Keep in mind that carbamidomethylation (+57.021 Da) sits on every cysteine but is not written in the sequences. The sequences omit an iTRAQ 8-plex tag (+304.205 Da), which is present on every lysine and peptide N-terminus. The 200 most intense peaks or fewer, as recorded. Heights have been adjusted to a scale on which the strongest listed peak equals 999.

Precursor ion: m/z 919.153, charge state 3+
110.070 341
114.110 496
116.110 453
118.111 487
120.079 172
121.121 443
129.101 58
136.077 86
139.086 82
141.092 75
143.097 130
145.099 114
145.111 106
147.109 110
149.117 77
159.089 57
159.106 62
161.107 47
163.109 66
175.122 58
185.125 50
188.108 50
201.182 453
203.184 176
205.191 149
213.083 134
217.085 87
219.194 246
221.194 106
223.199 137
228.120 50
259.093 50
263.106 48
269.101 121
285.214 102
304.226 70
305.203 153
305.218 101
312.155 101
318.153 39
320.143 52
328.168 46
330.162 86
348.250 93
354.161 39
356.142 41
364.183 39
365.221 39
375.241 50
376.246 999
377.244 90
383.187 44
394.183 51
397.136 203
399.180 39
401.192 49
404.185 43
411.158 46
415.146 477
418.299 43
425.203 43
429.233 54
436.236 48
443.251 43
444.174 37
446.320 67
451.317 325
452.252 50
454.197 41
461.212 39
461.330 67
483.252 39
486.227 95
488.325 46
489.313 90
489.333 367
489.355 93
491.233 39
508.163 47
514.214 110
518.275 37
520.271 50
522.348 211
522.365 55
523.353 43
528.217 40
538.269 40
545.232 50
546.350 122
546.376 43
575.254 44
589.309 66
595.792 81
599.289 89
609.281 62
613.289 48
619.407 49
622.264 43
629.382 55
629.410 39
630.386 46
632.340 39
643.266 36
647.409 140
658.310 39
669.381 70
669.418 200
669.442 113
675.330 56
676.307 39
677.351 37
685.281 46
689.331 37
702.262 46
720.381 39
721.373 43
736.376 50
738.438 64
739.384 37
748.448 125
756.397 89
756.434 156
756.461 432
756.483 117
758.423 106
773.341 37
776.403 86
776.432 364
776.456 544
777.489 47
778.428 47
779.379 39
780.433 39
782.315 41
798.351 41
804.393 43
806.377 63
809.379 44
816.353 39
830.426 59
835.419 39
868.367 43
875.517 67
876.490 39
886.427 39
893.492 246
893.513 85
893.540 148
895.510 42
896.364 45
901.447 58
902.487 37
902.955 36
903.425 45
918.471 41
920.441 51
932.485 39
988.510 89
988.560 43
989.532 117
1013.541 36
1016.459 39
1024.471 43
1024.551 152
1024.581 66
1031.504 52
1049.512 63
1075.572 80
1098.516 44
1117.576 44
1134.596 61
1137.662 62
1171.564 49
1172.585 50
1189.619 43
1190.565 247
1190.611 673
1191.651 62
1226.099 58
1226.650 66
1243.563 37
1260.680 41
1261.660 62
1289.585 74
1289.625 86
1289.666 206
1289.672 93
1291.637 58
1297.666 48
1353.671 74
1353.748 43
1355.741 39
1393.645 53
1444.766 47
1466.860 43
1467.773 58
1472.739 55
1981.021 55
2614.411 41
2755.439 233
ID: AIGTEPDSDVLSEIMHSFAK
ID confidence: secure, 99%
PTMs: only the fixed ones
Chemical formula: C107[13C]14H195N29[15N]2O39S
Theoretical neutral mass: 2754.4360 Da
Bonds covered: 16 of 19
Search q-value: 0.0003
Species: Felis catus
Neutral mass: 2754.437 Da
Residues the ladder does not order: P6-D7, S12-I14
Explained peaks:
ion	m/z
immonium H	110.07
reporter	114.11
reporter	116.11
reporter	118.11
reporter	121.12
a1	348.25
b1	376.25
PDSD internal	415.15
VLSE internal	429.23
LSEI internal	443.25
y1	451.32
a2	461.33
b2	489.33
PDSDV internal	514.21
y2	522.35
y2+i	523.35
b3	546.35
a4	619.41
b4-H2O	629.38
b4	647.41
y3	669.42
y9^2	677.35
y4-H2O	738.44
a5	748.45
y4	756.46
b5-H2O	758.42
b5	776.46
y5-H2O	875.52
y5-NH3	876.49
y5	893.51
b7	988.51
y6	1024.55
b8	1075.57
b9-H2O	1172.59
b9	1190.57
y19^2	1190.61
a10	1261.66
b10	1289.67
precursor	2755.44

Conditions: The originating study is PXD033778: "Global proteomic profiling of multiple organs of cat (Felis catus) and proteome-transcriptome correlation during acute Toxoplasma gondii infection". This one is from Felis catus. Experimental condition: time: 7 days post-infection. Digestion was done with trypsin. Instrument for these spectra: TripleTOF 5600.